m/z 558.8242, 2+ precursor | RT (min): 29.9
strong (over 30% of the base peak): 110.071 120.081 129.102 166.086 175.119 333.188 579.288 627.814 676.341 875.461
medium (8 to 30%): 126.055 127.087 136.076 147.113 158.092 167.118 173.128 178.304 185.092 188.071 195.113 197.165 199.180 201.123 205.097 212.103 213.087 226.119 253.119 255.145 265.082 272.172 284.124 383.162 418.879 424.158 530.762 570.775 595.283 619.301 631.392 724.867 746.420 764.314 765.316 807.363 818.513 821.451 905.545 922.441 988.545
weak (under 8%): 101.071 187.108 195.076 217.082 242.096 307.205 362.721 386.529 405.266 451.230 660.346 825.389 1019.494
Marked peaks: immonium F (120.08), y1-NH3 (158.09), y1 (175.12), y2-NH3 (255.15), y2 (272.17), y5 (631.39), y6 (746.42), y7 (875.46), y8 (988.55)
Proposed peptide: KIEDFVLPR
Confidence: 0.99
Explained intensity: 21% | Peptide ends: one end was not made by the enzyme

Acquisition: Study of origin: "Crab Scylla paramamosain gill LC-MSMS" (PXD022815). The biological source of the sample is Scylla paramamosain. The proteins were cleaved with trypsin. The fragmentation method was HCD, and the measurements were made on Orbitrap Fusion Lumos.